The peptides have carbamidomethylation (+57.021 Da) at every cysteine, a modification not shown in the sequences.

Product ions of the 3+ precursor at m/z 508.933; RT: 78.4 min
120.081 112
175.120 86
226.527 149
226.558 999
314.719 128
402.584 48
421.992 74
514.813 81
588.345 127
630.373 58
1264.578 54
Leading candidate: SDM[+15.9949]FTALDALLRR
ID confidence: good, 90%
Modifications: oxidation on M3
Elemental formula: C65H109N19O21S
Calculated monoisotopic mass: 1523.7766 Da
Bond coverage: 4 of 12
From protein: TATA-binding protein interacting (TIP20) domain-containing protein (FOMPIDRAFT_1061571, S8FI96)
Measured neutral mass: 1523.777 Da
Order taken from the database: S1-M3, T5-D8, A9-R12
Annotated peaks: 314.719 y5++, 588.345 y10++, 120.081 imm F, 175.120 y1, 514.813 y9++

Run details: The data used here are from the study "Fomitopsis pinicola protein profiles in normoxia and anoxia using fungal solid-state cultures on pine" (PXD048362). The sample was taken from Fomitopsis pinicola. The proteins were cleaved with trypsin. Mass spectrometer: Orbitrap Exploris 480.